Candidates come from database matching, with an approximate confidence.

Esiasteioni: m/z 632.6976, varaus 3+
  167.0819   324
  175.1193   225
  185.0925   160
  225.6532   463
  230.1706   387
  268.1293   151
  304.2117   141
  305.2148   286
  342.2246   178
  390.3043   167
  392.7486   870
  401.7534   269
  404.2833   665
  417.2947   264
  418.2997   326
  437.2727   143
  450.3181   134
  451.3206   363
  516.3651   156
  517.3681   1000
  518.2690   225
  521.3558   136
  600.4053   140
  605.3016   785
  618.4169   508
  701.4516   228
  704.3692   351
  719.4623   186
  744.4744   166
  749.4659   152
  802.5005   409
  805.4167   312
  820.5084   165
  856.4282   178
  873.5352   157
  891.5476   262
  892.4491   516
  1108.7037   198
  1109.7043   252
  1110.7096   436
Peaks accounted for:
175.1193 y1 +R
518.2690 y5
605.3016 y6 +S
704.3692 y7 +V
805.4167 y8 +T
892.4491 y9 +S
404.2833 b1 +(+304.21)-V
517.3681 b2 +L
618.4169 b3 +T
719.4623 b4 +T
820.5084 b5 +T
891.5476 b6 +A
600.4053 b3-H2O
701.4516 b4-H2O
802.5005 b5-H2O
873.5352 b6-H2O
305.2148 tag ion
Sequence: (+304.21)-VLTTTALSTVSSGAQR, 99%
Mods: a TMTpro tag on the N-terminus
Protein match: CLIP-associating protein 2 (Clasp2, Q99JD4)

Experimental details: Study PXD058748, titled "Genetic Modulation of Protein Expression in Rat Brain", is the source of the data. This sample is of Rattus norvegicus origin. Conditions of this sample: material: whole brain. The digesting enzyme was trypsin. MS instrument: Orbitrap Fusion | fragmentation: HCD.